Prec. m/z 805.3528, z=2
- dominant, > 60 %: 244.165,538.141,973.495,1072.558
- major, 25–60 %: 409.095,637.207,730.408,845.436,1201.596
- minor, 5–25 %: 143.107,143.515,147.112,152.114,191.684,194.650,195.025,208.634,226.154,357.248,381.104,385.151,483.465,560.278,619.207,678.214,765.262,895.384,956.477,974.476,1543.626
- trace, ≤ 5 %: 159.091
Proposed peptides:
- C(cys)WEVQDSGQTIPK	90%
Calculated monoisotopic mass: 1608.6912 Da | Mass error: -0.1 ppm | From protein: mRNA export factor RAE1 (RAE1, P78406) | Residues: 68-80 | Order not shown by the fragments: C1-W2, S7-T10
Peak identities: y1 = 147.112, immonium W = 159.091, a1 = 195.025, y2-H2O = 226.154, y2 = 244.165, y3 = 357.248, a2 = 381.104, b2 = 409.095, b3 = 538.141, b4-H2O = 619.207, b4 = 637.207, y7 = 730.408, b5 = 765.262, y8 = 845.436, y9-NH3 = 956.477, y9 = 973.495, y10 = 1072.558, y11 = 1201.596

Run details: This sample is of Homo sapiens origin. Conditions of this sample: strain: HCT116; material: cells; treatment: doxorubicin and biotin; dose: doxorubicin 1 µM; biotin 50 µM; time: 24 h; medium: McCoy's 5A with dialyzed FBS; extract: streptavidin enrichment of biotinylated proteins. Proteolysis was carried out with trypsin. MS/MS acquired on Q Exactive. Where isotope peaks gave a fragment's charge, it was converted to its singly charged m/z.